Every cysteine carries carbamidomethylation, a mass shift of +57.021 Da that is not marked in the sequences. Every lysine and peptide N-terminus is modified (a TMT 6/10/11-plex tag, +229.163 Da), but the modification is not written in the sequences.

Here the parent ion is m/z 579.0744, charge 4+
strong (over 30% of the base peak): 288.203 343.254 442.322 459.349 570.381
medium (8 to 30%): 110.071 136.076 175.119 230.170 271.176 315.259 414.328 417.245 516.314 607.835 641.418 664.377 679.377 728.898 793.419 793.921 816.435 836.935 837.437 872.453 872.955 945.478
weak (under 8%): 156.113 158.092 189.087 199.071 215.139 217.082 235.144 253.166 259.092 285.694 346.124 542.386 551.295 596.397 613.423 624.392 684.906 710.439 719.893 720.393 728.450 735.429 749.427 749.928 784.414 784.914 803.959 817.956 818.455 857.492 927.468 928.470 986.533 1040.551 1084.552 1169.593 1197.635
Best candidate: LVQASEELLREHYVELR (secure)
Theoretical neutral mass: 2312.2691 Da
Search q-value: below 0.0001
Neutral mass: 2312.268 Da
Order taken from the database: none
Ions assigned:
m/z 110.071: H immonium
m/z 136.076: Y immonium
m/z 158.092: y1-NH3
m/z 175.119: y1
m/z 189.087: internal SE-CO
m/z 199.071: internal SE-H2O
m/z 217.082: internal SE
m/z 230.170: cleaved tag
m/z 259.092: internal EE
m/z 271.176: y2-NH3
m/z 288.203: y2
m/z 315.259: a1
m/z 343.254: b1
m/z 346.124: internal SEE
m/z 414.328: a2
m/z 417.245: y3
m/z 442.322: b2
m/z 516.314: y4
m/z 542.386: a3
m/z 551.295: y8++
m/z 570.381: b3
m/z 607.835: y9++
m/z 613.423: a4
m/z 624.392: b4-NH3
m/z 641.418: b4
m/z 664.377: y10++
m/z 679.377: y5
m/z 684.906: b10++
m/z 710.439: b5-H2O
m/z 719.893: y11-H2O++
m/z 720.393: y11-H2O++ iso1
m/z 728.450: b5
m/z 728.898: y11++
m/z 749.427: b11++
m/z 749.928: b11++ iso1
m/z 784.414: y12-H2O++
m/z 784.914: y12-H2O++ iso1
m/z 793.419: y12++
m/z 793.921: y12++ iso1
m/z 816.435: y6
m/z 817.956: b12++
m/z 818.455: b12++ iso1
m/z 836.935: y13++
m/z 837.437: y13++ iso1
m/z 857.492: b6
m/z 872.453: y14++
m/z 872.955: y14++ iso1
m/z 927.468: y7-H2O
m/z 945.478: y7
m/z 986.533: b7
m/z 1084.552: y8-NH3
m/z 1197.635: y9-NH3

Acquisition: The specimen is from Mus musculus. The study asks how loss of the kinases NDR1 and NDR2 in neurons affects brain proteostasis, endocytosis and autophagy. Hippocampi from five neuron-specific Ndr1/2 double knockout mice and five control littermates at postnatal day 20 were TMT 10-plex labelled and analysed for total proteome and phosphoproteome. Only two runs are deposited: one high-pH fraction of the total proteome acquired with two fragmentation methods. Experimental condition: strain: C57BL/6J background; material: hippocampus; time: postnatal day 20; extract: total proteome (phospho-enrichment flow-through), high-pH reversed-phase fraction; tmt mix: 5 control and 5 Ndr1/2 double knockout hippocampi; fraction: high-pH fraction 4. Peptides were generated by digestion with trypsin. The instrument was Orbitrap Eclipse, and the fragmentation method was HCD.